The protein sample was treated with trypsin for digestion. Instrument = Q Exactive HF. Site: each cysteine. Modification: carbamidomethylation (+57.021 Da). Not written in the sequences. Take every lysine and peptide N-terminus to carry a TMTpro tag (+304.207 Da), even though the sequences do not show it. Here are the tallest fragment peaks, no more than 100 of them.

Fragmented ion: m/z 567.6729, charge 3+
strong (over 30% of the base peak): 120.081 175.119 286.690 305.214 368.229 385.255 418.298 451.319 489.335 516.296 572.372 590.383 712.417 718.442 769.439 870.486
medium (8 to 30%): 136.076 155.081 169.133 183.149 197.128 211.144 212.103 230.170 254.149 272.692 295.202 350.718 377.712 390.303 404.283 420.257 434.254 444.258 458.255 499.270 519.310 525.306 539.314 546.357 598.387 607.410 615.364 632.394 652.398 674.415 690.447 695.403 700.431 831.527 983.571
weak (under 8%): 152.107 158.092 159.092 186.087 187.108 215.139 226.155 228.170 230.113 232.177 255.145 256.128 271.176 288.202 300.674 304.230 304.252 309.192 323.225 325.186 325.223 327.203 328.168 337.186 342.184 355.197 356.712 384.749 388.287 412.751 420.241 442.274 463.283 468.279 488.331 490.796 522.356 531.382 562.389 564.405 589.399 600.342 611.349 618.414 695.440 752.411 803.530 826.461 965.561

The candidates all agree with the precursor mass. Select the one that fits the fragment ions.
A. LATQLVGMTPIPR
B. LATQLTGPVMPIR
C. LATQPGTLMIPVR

Answer: B

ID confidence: almost certain
Interpreted peaks:
418.298: b1
489.335: b2
769.439: y7
870.486: y8
718.442: b4
712.417: y6
572.372: b3-H2O
516.296: y4
385.255: y3
368.229: y3-NH3
175.119: y1
590.383: b3
305.214: intact tag
197.128: internal PV
169.133: internal PV-CO
615.364: y5
155.081: internal GP
390.303: a1
183.149: internal PI-CO
700.431: b4-H2O
254.149: internal GPV
983.571: y9
690.447: a4
831.527: b5
212.103: internal TQ-H2O
211.144: internal PI
499.270: y4-NH3
342.184: internal MPI
356.712: y6++
230.113: internal TQ
965.561: y9-H2O
271.176: y2-NH3
355.197: internal TGPV
562.389: a3
256.128: internal TGP
752.411: y7-NH3
803.530: a5
288.202: y2
215.139: internal LT
328.168: internal PVM
158.092: y1-NH3